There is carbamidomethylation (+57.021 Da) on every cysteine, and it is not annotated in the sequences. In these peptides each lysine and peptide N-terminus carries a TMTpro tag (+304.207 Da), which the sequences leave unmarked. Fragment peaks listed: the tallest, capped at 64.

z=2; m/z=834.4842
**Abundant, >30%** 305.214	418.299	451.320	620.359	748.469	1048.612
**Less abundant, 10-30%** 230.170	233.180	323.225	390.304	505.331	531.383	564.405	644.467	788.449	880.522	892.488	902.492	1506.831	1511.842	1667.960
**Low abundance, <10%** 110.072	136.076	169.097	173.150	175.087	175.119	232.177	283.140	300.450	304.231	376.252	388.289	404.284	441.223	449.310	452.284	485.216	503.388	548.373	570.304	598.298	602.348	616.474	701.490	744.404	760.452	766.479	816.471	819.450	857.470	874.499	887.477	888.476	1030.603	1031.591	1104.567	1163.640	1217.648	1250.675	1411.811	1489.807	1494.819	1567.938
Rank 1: LSDPANW(ox)LK, probability 0.90
Formula: C64[13C]14H124N14[15N]4O21 | Intensity explained: 67% | Cleavages seen: 7 of 8 | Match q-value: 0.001 | Precursor neutral mass: 1666.954 Da | Order not fixed by the main ion series: P4-A5
Peak annotations:
169.097  PA internal
283.140  PAN internal
305.214  intact tag
390.304  a1
418.299  b1
451.320  y1
485.216  PANW(ox) internal
505.331  b2
564.405  y2
598.298  PANW(ox)L internal
602.348  b3-H2O
620.359  b3
748.469  y3-H2O
760.452  a5
766.479  y3
788.449  b5
874.499  a6
880.522  y4
902.492  b6
1031.591  y6-NH3
1048.612  y6
1104.567  b7
1163.640  y7
1217.648  b8
1250.675  y8
1667.960  p

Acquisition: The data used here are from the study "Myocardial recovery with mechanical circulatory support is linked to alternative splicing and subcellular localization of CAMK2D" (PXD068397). The sample originates from Homo sapiens. The peptides result from digestion with trypsin. Source instrument: Q Exactive HF-X. Multiply charged fragments may be listed at their singly charged m/z, since the data were charge-deconvoluted.